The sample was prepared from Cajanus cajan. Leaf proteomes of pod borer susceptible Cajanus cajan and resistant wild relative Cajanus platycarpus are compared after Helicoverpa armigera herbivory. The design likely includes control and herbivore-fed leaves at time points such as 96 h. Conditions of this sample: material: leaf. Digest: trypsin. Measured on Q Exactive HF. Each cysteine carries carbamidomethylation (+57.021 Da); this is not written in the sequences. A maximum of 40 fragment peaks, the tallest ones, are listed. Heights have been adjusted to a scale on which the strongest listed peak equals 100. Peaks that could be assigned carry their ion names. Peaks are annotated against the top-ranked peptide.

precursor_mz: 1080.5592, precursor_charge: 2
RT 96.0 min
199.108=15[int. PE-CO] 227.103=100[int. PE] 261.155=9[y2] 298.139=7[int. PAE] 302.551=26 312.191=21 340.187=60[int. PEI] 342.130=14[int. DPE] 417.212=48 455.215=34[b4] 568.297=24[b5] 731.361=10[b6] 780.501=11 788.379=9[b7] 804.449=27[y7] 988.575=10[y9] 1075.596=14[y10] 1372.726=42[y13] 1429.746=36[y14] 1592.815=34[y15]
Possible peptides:
  LDPEIYGPAESAITSEIINK (confidence 90%)
Chemical formula: C96H154N22O34; Intensity explained: 81%; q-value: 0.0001; From protein: Lipoxygenase (KK1_021867, A0A151TMJ6); Protein positions: 433-452; Taxon: Cajanus cajan; Stretches of unproven order: L1-E4, P8-E10, A12-I13, T14-I18, N19-K20